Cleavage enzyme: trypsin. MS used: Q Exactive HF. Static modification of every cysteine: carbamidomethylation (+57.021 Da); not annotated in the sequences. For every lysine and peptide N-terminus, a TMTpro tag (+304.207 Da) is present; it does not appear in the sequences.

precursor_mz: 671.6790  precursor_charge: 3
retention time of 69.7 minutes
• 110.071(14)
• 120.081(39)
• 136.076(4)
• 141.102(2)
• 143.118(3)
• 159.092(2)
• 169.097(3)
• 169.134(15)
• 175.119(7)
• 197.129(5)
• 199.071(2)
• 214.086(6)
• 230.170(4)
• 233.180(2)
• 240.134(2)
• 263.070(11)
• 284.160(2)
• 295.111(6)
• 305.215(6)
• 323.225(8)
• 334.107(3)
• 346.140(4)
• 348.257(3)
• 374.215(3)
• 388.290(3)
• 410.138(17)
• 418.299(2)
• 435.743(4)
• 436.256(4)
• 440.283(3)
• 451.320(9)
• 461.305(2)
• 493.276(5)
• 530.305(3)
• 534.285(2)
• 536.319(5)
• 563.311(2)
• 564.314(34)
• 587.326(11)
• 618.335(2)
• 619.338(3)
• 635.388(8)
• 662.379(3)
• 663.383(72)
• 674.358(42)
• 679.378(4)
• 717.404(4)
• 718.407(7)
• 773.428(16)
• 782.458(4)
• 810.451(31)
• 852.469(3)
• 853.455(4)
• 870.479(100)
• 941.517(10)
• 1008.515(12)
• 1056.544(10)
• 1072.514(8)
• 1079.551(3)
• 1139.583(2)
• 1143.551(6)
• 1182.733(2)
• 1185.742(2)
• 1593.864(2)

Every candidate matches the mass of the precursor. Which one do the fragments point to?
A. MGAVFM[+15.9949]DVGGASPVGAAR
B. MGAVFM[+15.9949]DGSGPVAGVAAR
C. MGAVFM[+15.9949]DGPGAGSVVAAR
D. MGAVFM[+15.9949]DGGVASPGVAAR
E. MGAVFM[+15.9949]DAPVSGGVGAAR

The peptide is MGAVFM[+15.9949]DAPVSGGVGAAR (E).

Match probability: 0.99
Labelled peaks:
120.081 → imm. F
141.102 → internal-AP-CO
169.097 → internal-AP
169.134 → internal-PV-CO
175.119 → y1
197.129 → internal-PV
263.070 → internal-M[+15.9949]D
284.160 → internal-PVS
295.111 → internal-FM[+15.9949]
305.215 → whole tag
334.107 → internal-M[+15.9949]DA
374.215 → y4
410.138 → internal-FM[+15.9949]D
435.743 → y10(2+)
436.256 → b1
493.276 → b2
530.305 → y6
536.319 → a3
564.314 → b3
587.326 → y7
635.388 → a4
663.383 → b4
674.358 → y8
773.428 → y9
782.458 → a5
810.451 → b5
852.469 → y10-H2O
853.455 → y10-NH3
870.479 → y10
941.517 → y11
1008.515 → b7-CH4SO
1056.544 → y12
1072.514 → b7
1079.551 → b8-CH4SO
1139.583 → y13-CH4SO
1143.551 → b8